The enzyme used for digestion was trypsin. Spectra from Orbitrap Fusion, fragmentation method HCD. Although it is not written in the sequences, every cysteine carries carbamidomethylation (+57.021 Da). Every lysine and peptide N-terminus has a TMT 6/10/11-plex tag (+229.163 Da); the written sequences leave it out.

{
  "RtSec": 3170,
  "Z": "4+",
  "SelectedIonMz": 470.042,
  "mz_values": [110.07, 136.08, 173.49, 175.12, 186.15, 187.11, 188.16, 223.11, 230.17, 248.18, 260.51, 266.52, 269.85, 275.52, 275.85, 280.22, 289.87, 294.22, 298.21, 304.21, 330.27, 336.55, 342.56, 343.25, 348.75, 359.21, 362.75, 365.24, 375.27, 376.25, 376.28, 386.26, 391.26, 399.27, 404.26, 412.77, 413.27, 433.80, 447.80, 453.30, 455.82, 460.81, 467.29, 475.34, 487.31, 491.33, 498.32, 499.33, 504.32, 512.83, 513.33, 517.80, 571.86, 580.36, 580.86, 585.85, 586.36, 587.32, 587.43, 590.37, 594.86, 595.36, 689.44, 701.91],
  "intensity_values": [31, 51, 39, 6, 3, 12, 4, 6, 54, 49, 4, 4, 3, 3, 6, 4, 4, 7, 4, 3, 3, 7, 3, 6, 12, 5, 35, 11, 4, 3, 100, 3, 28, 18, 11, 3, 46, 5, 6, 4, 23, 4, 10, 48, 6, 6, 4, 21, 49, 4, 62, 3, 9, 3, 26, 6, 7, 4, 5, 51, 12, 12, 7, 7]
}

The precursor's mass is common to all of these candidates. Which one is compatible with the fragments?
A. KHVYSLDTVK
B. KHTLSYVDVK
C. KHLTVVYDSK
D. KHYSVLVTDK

Candidate B. Matched b and y ions stand at 6 for A, 13 for B, 4 for C and 4 for D.

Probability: 99%
Ion assignments: y1 = 376.28 | y2 = 475.34 | y3 = 590.37 | y4 = 689.44 | b1 = 587.43 | b1^2 = 294.22 | b2^2 = 362.75 | b3^2 = 413.27 | b3^3 = 275.85 | b5^2 = 513.33 | b5^3 = 342.56 | b6^2 = 594.86 | b8^2 = 701.91 | b3-H2O^2 = 404.26 | b4-H2O^2 = 460.81 | b5-H2O^2 = 504.32 | b6-H2O^2 = 585.85 | imm(H) = 110.07 | imm(Y) = 136.08 | whole tag = 230.17 | b6-H2O^2 isotope = 586.36 | b6^2 isotope = 595.36